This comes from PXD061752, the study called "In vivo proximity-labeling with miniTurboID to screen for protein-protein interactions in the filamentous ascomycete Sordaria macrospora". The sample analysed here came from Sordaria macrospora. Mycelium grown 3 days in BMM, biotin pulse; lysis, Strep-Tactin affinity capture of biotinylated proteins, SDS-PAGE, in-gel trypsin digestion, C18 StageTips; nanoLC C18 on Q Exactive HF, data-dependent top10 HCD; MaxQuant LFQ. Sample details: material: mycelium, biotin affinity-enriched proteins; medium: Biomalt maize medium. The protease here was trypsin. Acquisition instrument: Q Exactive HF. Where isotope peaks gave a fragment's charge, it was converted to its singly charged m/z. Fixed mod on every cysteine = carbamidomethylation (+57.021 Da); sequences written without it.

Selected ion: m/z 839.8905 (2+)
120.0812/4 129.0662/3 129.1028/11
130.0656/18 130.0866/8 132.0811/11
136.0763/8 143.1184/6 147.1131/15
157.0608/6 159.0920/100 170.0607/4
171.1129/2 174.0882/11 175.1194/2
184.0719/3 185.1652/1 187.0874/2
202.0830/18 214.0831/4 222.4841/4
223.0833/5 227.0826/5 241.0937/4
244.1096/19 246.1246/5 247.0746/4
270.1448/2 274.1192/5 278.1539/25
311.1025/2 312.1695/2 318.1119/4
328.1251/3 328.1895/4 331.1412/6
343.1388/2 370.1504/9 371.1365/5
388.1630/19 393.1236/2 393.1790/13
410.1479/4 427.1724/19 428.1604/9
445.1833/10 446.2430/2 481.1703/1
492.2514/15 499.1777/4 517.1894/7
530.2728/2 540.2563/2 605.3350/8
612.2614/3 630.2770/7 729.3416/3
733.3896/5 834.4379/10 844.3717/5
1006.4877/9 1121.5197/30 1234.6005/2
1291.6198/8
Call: NSWGIN[+0.9840]GDTGAIVDMK (0.99)
Modified residues: deamidation on N6
Calculated monoisotopic mass: 1677.7668 Da
Mass error: -0.2 ppm
Protein: T-complex protein 1 subunit gamma (SMACR_02519, A0A8S8ZL63)
Residues: 475-490
Species: Sordaria macrospora
Precursor neutral mass: 1677.766 Da
Order not fixed by the main ion series: N1-S2, G7-D8, G10-A11
Peak annotations: 147.1131 (y1 +K), 278.1539 (y2 +M), 393.1790 (y3 +D), 492.2514 (y4 +V), 605.3350 (y5 +I), 733.3896 (y7 +GA), 834.4379 (y8 +T), 1006.4877 (y10 +GD), 1121.5197 (y11 +N[+0.9840]), 1234.6005 (y12 +I), 1291.6198 (y13 +G), 202.0830 (b2 +NS), 388.1630 (b3 +W), 445.1833 (b4 +G), 129.1028 (y1-H2O), 130.0866 (y1-NH3), 184.0719 (b2-H2O), 370.1504 (b3-H2O), 371.1365 (b3-NH3), 427.1724 (b4-H2O), 428.1604 (b4-NH3), 540.2563 (b5-H2O), 174.0882 (a2), 129.0662 (int(GA)), 143.1184 (int(GI-CO)), 171.1129 (int(GI)), 244.1096 (int(WG)), 246.1246 (int(SW-CO)), 247.0746 (int(DM)), 274.1192 (int(SW)), 328.1895 (int(IVD)), 331.1412 (int(SWG)), 159.0920 (imm. W)